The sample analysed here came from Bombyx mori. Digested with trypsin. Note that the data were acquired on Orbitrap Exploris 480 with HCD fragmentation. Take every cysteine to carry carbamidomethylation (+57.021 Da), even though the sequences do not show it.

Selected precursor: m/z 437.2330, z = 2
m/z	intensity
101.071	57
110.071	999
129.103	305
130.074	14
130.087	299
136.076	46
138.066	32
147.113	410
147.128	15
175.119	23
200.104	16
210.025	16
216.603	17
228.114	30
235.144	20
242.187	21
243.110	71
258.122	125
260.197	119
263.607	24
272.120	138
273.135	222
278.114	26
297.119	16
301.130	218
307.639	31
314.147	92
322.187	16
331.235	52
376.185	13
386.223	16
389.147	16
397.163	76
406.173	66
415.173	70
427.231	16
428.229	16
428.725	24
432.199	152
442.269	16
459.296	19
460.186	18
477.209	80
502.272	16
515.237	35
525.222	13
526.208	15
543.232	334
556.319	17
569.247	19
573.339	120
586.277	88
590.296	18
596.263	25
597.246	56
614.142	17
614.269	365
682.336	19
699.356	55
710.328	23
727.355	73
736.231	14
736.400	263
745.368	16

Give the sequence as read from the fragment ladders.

The neutral mass of the precursor (m/z 437.2330, 2+) is 872.451 Da.

y series, read from the C-terminus, starting from water plus a proton (19.018):
y1 147.113: +128.095 = K
y2 260.197: +113.084 = L/I
y3 331.235: +71.038 = A
y4 459.296: +128.061 = Q
y5 573.339: +114.043 = N
y6 736.400: +163.061 = Y
Interval from the last y ion to the full peptide (MH+): 137.06 = H

For the b series, read from the N-terminus and start from a proton (1.007):
b2 301.130: +300.123 = a gap consistent with H + Y, or N + W
b3 415.173: +114.043 = N
b4 543.232: +128.059 = Q
b5 614.269: +71.037 = A
b6 727.355: +113.086 = L/I
From the end of the b ladder to the whole peptide (MH+, less water): 128.09 = K

The match is HYNQALK (calculated mass 872.450 Da). The steps do not tell L from I, so the letters chosen there are not shown by the ladders.

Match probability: 99%
Labelled peaks: 101.07 [Q immonium], 110.07 [H immonium], 129.10 [y_1-18], 130.09 [y_1-17], 136.08 [Y immonium], 147.11 [y_1], 200.10 [int QA], 242.19 [y_2-18], 243.11 [int NQ], 260.20 [y_2], 263.61 [b_4-17^2], 272.12 [b_4^2], 273.14 [a_2], 278.11 [int YN], 301.13 [b_2], 307.64 [b_5^2], 314.15 [int NQA], 331.24 [y_3], 397.16 [b_3-18], 406.17 [int YNQ], 415.17 [b_3], 427.23 [int NQAL], 428.23 [prec-18^2], 442.27 [y_4-17], 459.30 [y_4], 477.21 [int YNQA], 515.24 [a_4], 525.22 [b_4-18], 526.21 [b_4-17], 543.23 [b_4], 573.34 [y_5], 586.28 [a_5], 596.26 [b_5-18], 597.25 [b_5-17], 614.27 [b_5], 699.36 [a_6], 710.33 [b_6-17], 727.36 [b_6], 736.40 [y_6]